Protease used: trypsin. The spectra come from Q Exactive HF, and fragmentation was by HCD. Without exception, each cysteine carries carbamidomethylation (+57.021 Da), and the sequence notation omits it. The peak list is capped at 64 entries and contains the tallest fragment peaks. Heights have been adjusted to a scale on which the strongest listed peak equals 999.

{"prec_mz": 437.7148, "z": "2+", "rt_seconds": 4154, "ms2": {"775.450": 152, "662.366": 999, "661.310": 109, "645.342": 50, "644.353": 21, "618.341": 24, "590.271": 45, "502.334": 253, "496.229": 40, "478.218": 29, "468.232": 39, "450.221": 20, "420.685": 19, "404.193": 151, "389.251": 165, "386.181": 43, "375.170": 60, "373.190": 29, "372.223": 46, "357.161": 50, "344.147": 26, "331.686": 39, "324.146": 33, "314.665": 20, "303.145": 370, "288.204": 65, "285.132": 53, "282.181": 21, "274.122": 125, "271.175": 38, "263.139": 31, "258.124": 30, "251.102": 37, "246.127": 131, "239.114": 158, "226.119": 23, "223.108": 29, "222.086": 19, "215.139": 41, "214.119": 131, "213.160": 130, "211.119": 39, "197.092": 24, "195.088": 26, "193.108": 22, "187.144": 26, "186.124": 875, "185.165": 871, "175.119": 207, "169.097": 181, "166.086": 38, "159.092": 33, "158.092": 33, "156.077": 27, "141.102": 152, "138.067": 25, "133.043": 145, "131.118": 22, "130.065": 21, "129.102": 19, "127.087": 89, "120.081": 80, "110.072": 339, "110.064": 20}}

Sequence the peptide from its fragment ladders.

Neutral mass 873.415 Da (precursor m/z 437.7148, 2+).

Stepping through the y ions from the C-terminus, beginning from water plus a proton (19.018):
y1 166.086: +147.068 = F
y2 303.145: +137.059 = H
y3 404.193: +101.048 = T
y4 590.271: +186.078 = W
y5 661.310: +71.039 = A
Taking the last y ion from MH+ leaves 213.11 = a gap consistent with G + R, or N + V

So far the sequence reads <gap 213.11>AWTHF, with masses in place of the unread parts.

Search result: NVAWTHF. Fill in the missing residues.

213.11 = NV (calculated 213.111)
Calculated mass 873.413 Da; observed 873.415 Da.

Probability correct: 0.98
Interpreted peaks:
- immonium H, 110.072
- immonium F, 120.081
- immonium W, 159.092
- y1, 166.086
- a2, 186.124
- b2-NH3, 197.092
- b2, 214.119
- y2-H2O, 285.132
- y2, 303.145
- y3-H2O, 386.181
- y3, 404.193
- internal AWTH, 496.229
- y4, 590.271
- y5, 661.310